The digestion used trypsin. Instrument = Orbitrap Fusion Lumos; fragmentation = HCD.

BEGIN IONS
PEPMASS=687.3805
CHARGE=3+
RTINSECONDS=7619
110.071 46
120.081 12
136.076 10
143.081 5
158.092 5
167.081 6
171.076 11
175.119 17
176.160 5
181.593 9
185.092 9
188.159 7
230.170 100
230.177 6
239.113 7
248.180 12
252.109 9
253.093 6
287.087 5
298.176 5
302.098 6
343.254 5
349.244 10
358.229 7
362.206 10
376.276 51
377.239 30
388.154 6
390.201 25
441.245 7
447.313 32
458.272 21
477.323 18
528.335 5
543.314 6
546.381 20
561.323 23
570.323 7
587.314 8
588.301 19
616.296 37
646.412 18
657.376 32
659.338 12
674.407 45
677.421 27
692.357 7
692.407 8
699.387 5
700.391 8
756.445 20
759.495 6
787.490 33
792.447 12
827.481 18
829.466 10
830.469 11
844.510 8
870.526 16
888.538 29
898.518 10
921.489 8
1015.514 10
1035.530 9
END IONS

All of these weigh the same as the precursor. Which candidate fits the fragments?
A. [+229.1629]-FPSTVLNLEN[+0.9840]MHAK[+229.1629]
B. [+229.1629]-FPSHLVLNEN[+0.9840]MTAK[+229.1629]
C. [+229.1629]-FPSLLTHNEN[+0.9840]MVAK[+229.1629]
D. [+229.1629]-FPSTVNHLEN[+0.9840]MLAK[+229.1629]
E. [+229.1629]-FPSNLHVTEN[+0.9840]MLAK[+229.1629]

[+229.1629]-FPSLLTHNEN[+0.9840]MVAK[+229.1629], labeled C. Matched b and y ions per candidate: 4 for A, 4 for B, 14 for C, 4 for D and 4 for E.

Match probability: 99%
Matched peaks:
110.071 Imm-H
120.081 Imm-F
167.081 internal-PS-H2O
185.092 internal-PS
230.170 whole tag
239.113 internal-TH
252.109 internal-HN
298.176 internal-PSL
349.244 a1
376.276 y1
377.239 b1
447.313 y2
543.314 b3-H2O
546.381 y3
561.323 b3
570.323 b8²⁺
646.412 a4
674.407 b4
677.421 y4
692.357 b10²⁺
759.495 a5
787.490 b5
792.447 y5
870.526 b6-H2O
888.538 b6
921.489 y6
1035.530 y7